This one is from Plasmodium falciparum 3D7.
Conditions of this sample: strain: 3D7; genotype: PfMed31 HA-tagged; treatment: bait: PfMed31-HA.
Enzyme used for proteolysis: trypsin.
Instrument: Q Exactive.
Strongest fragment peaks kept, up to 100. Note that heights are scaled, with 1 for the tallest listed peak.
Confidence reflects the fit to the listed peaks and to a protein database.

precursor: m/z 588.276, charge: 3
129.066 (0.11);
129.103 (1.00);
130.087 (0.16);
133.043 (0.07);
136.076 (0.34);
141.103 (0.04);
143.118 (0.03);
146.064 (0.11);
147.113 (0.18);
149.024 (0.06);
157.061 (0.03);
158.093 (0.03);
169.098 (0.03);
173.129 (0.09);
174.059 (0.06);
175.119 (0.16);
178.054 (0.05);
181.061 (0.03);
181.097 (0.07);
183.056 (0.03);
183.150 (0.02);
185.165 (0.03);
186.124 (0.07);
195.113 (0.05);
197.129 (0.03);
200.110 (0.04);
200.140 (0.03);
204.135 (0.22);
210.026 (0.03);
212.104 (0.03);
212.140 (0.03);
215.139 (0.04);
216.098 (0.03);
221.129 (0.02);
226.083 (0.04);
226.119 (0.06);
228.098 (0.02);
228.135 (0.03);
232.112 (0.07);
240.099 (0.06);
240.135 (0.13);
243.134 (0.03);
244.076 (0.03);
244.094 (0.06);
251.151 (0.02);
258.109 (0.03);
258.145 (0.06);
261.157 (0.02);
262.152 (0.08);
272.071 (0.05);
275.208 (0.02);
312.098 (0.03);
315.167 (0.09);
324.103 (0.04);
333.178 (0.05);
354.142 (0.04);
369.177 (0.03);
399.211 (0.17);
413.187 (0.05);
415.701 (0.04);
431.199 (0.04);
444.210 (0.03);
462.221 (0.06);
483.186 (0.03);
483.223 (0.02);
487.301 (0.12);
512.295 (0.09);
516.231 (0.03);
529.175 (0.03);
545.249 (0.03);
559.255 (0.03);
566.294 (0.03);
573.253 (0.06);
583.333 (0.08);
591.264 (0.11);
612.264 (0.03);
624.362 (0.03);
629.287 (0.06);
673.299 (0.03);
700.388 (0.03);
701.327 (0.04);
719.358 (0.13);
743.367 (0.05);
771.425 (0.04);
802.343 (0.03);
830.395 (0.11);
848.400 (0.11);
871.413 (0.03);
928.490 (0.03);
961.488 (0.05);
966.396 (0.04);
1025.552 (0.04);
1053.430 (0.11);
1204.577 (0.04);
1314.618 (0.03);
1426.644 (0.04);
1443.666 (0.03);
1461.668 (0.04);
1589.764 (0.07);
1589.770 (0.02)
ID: [Acetyl]-MKEQNELEKEEEGK (99%)
Modifications: acetylation on the N-terminus; Formula: C72H119N19O30S; Theoretical neutral mass: 1761.8091 Da; Bond coverage: 13 of 13; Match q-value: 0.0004; Protein's organism: Plasmodium falciparum; Observed mass: 1761.806 Da; Stretches of unproven order: none
Ions assigned:
147.113  y1
204.135  y2
333.178  y3
462.221  y4
591.264  y5
719.358  y6
848.400  y7
961.488  y8
1204.577  y10
1461.668  y12
1589.764  y13
174.059  b1
431.199  b3
559.255  b4
673.299  b5
802.343  b6
129.103  y1-H2O
130.087  y1-NH3
186.124  y2-H2O
315.167  y3-H2O
444.210  y4-H2O
573.253  y5-H2O
830.395  y7-H2O
415.701  y7-H2O++
1314.618  y11-H2O
1443.666  y12-H2O
413.187  b3-H2O
146.064  a1
516.231  int(EKEE)